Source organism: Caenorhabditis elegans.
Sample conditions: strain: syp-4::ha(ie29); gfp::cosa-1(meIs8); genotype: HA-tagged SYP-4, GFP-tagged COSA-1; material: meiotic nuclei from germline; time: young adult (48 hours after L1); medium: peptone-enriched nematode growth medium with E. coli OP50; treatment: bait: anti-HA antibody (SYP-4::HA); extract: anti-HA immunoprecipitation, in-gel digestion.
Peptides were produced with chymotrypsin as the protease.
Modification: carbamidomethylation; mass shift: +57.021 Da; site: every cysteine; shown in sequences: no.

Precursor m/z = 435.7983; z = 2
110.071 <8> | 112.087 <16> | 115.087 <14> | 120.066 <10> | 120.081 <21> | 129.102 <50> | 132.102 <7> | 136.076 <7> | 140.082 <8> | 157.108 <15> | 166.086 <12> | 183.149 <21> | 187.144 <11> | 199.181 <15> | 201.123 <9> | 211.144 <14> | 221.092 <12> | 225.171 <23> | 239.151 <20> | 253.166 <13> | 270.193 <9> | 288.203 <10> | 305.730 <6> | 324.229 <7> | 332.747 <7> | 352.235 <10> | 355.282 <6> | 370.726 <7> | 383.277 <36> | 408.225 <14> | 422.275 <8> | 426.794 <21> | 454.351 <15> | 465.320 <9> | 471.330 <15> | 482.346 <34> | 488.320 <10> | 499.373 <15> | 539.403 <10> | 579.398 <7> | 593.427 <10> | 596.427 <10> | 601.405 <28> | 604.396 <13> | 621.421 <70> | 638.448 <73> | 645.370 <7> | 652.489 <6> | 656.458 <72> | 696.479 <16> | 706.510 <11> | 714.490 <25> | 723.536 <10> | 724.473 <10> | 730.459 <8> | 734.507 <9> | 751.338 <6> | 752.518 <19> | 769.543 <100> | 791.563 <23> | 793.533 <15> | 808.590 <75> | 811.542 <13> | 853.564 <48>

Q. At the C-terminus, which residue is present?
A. Threonine [T].

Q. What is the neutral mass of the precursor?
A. A neutral mass of 869.582 Da follows from (m/z − 1.00728) × 2.

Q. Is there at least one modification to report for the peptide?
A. The answer is no.

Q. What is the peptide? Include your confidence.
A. RLIVRIT
Conf.: very high, 99%

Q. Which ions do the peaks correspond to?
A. {"120.066": "y1", "488.320": "y4", "601.405": "y5", "714.490": "y6", "270.193": "b2", "383.277": "b3", "482.346": "b4", "638.448": "b5", "696.479": "y6-H2O", "253.166": "b2-NH3", "465.320": "b4-NH3", "621.421": "b5-NH3", "734.507": "b6-NH3", "355.282": "a3", "454.351": "a4", "426.794": "p-H2O^2", "112.087": "imm R-NH3"}

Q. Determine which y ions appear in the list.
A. y1, y4, y5 and y6.

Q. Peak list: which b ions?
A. b2, b3, b4 and b5.

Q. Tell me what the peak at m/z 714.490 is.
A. Ion: y6. m/z: 714.490. Corresponds to the last 6 residues (LIVRIT), charge 1+.

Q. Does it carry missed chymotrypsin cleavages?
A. No cut occurred after L2, so the count is 1.